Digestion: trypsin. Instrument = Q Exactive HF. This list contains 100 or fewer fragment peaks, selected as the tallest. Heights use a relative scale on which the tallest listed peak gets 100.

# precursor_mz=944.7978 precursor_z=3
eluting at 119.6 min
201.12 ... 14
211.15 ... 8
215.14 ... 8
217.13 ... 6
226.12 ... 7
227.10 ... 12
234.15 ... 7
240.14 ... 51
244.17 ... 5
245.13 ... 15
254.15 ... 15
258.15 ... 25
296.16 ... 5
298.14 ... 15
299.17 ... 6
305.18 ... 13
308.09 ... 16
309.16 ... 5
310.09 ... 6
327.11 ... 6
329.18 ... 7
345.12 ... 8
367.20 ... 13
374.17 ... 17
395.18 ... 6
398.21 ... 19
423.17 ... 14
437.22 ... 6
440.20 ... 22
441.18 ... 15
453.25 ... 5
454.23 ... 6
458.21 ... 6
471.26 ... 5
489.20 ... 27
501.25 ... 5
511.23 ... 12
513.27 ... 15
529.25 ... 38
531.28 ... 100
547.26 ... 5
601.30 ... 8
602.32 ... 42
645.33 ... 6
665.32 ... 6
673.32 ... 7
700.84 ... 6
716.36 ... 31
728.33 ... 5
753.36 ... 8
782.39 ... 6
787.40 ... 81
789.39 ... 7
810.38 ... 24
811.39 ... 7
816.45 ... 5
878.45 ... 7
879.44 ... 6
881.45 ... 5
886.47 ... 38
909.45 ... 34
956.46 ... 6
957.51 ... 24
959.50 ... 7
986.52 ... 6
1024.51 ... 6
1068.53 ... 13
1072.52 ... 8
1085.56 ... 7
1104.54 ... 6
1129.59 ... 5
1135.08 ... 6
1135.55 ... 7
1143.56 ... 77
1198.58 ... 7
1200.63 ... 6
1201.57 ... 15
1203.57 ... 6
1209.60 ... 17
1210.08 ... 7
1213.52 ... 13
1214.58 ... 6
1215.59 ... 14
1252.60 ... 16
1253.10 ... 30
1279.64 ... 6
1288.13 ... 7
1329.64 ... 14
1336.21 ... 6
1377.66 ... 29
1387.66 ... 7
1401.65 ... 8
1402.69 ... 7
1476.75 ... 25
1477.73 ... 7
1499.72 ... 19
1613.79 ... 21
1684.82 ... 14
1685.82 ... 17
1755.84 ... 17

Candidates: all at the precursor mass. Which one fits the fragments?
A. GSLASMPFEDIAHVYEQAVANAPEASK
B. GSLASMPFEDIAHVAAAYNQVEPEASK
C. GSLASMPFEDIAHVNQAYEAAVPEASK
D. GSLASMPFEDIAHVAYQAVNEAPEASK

It's A: GSLASMPFEDIAHVYEQAVANAPEASK. Match counts for b and y ions: 18 for A, 14 for B, 14 for C and 14 for D.

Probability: 0.99
Peaks accounted for: 201.12 [internal-SL]; 217.13 [internal-PF-CO]; 227.10 [internal-PE]; 234.15 [y_2]; 240.14 [b_3-H2O]; 245.13 [internal-PF]; 258.15 [b_3]; 298.14 [internal-APE]; 299.17 [internal-QAV]; 305.18 [y_3]; 329.18 [b_4]; 374.17 [internal-PFE]; 398.21 [b_5-H2O]; 437.22 [internal-DIAH]; 489.20 [internal-PFED]; 513.27 [y_5-H2O]; 529.25 [b_6-H2O]; 531.28 [y_5]; 547.26 [b_6]; 602.32 [y_6]; 673.32 [internal-PFEDIA]; 716.36 [y_7]; 787.40 [y_8]; 886.47 [y_9]; 957.51 [y_10]; 1068.53 [y_11-NH3]; 1085.56 [y_11]; 1143.56 [y_21^2+]; 1201.57 [b_12-H2O]; 1252.60 [y_23^2+]; 1253.10 [y_23^2+ isotope]; 1288.13 [y_24^2+]; 1377.66 [y_13]; 1476.75 [y_14]; 1613.79 [y_15]